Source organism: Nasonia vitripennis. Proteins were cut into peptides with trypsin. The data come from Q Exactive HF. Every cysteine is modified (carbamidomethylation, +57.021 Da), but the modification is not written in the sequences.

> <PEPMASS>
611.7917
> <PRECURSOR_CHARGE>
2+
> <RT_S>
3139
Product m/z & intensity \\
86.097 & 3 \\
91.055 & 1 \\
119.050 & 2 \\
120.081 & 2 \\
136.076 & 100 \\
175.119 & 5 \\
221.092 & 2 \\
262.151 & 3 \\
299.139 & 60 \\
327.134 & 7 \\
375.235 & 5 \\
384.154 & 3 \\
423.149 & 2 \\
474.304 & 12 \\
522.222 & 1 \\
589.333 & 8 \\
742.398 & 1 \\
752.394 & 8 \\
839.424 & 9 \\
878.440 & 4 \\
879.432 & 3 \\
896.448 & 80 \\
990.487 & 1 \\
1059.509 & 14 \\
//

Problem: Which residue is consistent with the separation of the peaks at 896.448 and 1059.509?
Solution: Between the peaks lies a gap of 163.061, matching tyrosine (Y), for which the residue mass is 163.063.

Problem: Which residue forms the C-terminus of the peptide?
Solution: Arginine (R).

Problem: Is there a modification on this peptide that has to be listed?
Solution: Negative.

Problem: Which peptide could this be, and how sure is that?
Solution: YYGSYDVLSR
Confidence: 0.99
Alternative assignments: none in contention

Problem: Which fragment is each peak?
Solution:
immonium Y: 136.076
y8: 896.448
a2: 299.139
y9: 1059.509
y4: 474.304
y7: 839.424
y6: 752.394
y5: 589.333
b2: 327.134
y3: 375.235
y1: 175.119
y8-H2O: 878.440
immonium L/I: 86.097
b3: 384.154
y2: 262.151
int YG: 221.092
int GSYD: 423.149

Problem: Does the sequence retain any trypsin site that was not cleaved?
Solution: The peptide contains none.

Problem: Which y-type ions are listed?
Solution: y1, y2, y3, y4, y5, y6, y7, y8 and y9.